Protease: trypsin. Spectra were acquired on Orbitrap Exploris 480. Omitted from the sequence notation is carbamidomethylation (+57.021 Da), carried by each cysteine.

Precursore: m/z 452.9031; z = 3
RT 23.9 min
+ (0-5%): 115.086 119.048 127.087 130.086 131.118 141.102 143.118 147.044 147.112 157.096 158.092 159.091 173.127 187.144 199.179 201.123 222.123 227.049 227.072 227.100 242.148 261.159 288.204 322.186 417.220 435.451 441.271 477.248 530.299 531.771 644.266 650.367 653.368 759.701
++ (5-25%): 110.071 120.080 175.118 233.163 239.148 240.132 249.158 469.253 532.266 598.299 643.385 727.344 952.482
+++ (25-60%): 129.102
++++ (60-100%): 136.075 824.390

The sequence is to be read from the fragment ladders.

The 3+ precursor at m/z 452.9031 corresponds to a neutral mass of 1355.687 Da.

y ladder (C-terminus first), start = water + proton (19.018):
y1 175.118: +156.100 = R
y2 322.186: +147.068 = F
y3 469.253: +147.067 = F
y4 598.299: +129.046 = E
y5 727.344: +129.045 = E
y6 824.390: +97.046 = P
y7 952.482: +128.092 = K
MH+ exceeds the last y ion by 404.21, corresponding to an unread stretch

Sequence with mass gaps: [404.21 Da]KPEEFFR.

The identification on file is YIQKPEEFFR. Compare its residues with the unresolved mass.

YIQ accounts for the 404.21 gap (calc. 404.206).
Peptide mass: 1355.687 Da (calculated).

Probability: 0.99
Ions assigned: 824.390: y6 | 136.075: Y immonium | 120.080: F immonium | 249.158: a2 | 175.118: y1 | 952.482: y7 | 598.299: y4 | 727.344: y5 | 469.253: y3 | 532.266: y8-NH3++ | 242.148: int(IQ) | 322.186: y2 | 531.771: y8-H2O++ | 158.092: y1-NH3 | 227.100: int(PE)